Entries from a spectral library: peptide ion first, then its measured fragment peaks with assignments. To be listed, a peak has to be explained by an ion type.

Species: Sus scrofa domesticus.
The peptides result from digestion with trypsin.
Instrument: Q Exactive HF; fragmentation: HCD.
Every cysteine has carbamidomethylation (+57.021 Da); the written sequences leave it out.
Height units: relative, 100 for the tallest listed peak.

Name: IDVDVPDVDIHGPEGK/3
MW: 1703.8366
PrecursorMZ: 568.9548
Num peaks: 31
129.1025 11 y1-H2O
147.1132 6 y1
185.0924 13 internal-PD-CO
187.1082 73 y2-NH3
201.1239 39 a2
204.1348 25 y2
213.0873 40 internal-PD
215.1032 55 internal-DV
229.1186 62 b2
312.1566 14 internal-DVP
328.1870 8 b3
330.1302 69 internal-DVD
427.1823 35 internal-DVPD
429.1967 8 internal-DVDV
430.2309 15 y4
443.2142 19 b4
476.2485 15 y9^2
487.2520 62 y5
533.7626 9 y10^2
540.2668 8 internal-PDVDI
573.2867 10 y11-H2O^2
582.2892 100 y11^2
606.2997 6 y6-H2O
624.3111 41 y6
631.8222 9 y12^2
677.3262 20 internal-PDVDIH
737.3954 27 y7
852.4205 22 y8
951.4922 25 y9
1066.5187 26 y10
1163.5710 74 y11
Probability correct: 0.99

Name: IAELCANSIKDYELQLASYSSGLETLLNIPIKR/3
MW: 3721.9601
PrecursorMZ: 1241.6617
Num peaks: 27
314.1713 40 b3
427.2532 11 b4
513.3520 100 y4
626.4344 19 y5
658.3267 12 b6
740.4780 38 y6
754.3621 18 b13^2
810.8986 14 b14^2
853.5670 39 y7
874.9316 18 b15^2
875.4323 22 b15^2 13C
931.4886 12 b16^2
954.4729 12 b9-H2O
966.6473 27 y8
972.4875 12 b9
1067.6978 46 y9
1196.7531 54 y10
1215.6039 11 b11
1309.8213 17 y11
1366.8440 44 y12
1453.8773 48 y13
1507.7195 25 b13
1540.9136 73 y14
1620.7986 18 b14
1703.9697 26 y15
1791.0002 50 y16
1862.0352 38 y17
Probability correct: 0.99